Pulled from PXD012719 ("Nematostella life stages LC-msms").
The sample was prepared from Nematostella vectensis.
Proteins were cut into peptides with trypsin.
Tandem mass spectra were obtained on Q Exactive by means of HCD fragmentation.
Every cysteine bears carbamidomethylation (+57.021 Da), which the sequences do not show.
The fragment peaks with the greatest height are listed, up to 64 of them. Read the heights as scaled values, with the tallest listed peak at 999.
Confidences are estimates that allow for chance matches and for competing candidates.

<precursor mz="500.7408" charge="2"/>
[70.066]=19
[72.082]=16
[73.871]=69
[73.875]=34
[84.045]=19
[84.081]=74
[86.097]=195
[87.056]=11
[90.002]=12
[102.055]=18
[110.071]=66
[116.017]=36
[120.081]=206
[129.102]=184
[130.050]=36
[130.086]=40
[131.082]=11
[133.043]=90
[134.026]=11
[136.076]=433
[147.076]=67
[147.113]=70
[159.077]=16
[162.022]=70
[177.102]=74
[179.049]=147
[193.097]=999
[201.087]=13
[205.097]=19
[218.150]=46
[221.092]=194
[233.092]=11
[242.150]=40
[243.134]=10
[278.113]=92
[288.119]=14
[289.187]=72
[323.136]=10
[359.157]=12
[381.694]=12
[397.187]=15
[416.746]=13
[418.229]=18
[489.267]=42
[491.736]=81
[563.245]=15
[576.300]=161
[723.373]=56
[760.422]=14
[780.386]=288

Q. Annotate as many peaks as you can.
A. y1 147.113 | y2 218.150 | y3 289.187 | y4 418.229 | y5 489.267 | y6 576.300 | y7 723.373 | y8 780.386 | b2 221.092 | b3 278.113 | y1-H2O 129.102 | y1-NH3 130.086 | y8-H2O++ 381.694 | a2 193.097 | prec-H2O++ 491.736 | internal SA-CO 131.082 | internal SA 159.077 | internal GF-CO 177.102 | internal AE 201.087 | internal GF 205.097 | internal SAE 288.119 | internal SAEA 359.157 | immonium E-H2O 84.045 | immonium K-NH3 84.081 | immonium E 102.055 | immonium F 120.081 | immonium Y 136.076

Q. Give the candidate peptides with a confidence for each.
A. GYGFSAEAAK
Confidence: high, 99%

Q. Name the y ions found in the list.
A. y1, y2, y3, y4, y5, y6, y7 and y8.

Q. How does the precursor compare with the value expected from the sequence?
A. Taking 500.7404 as the calculated m/z, the error equals +0.9 ppm.

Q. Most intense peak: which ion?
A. The identity of the m/z 193.097 peak is a2: the first 2 residues (GY), charge 1+, minus CO.

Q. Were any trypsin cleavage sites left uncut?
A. Missed sites: 0.